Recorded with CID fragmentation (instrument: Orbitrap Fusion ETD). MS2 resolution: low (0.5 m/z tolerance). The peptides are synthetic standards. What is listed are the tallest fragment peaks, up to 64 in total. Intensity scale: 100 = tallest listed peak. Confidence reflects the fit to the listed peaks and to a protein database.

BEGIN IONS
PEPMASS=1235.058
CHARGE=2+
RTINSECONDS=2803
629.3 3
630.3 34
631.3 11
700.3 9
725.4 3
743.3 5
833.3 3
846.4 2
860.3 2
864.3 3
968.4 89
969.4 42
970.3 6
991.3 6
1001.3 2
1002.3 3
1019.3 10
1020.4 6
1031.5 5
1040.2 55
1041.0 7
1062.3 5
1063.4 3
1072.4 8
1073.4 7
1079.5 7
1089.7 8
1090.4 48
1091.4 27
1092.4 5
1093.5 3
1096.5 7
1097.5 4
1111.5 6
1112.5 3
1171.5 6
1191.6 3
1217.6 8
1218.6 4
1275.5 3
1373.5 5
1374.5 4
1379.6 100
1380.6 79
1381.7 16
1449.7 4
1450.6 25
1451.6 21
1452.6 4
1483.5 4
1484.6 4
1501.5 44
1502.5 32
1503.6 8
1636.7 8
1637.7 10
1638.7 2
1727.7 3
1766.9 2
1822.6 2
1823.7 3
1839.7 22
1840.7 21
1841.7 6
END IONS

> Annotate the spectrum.
630.3  y5
743.3  y6 +L
968.4  y8 +PQ
1096.5  y9 +Q
1379.6  y11 +PW
1450.6  y12 +A
1636.7  y13 +W
1040.2  y17^2+
1089.7  y18^2+ +V
833.3  b7
1019.3  b8 +W
1090.4  b9 +A
1373.5  b11 +PW
1501.5  b12 +Q
1839.7  b15 +PQL
725.4  y6-18
1079.5  y9-17
1001.3  b8-18
1002.3  b8-17
1072.4  b9-18
1483.5  b12-18
1484.6  b12-17
991.3  a8
1062.3  a9
631.3  y5 13C
969.4  y8 13C
1020.4  b8 13C
1073.4  b9-18 13C
1091.4  b9 13C
1097.5  y9 13C
1374.5  b11 13C
1380.6  y11 13C
1451.6  y12 13C
1502.5  b12 13C
1637.7  y13 13C
1840.7  b15 13C

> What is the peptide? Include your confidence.
C[Carbamidomethyl]MVPESEWAPWQPQLPC[Carbamidomethyl]EPK
Certainty: 99%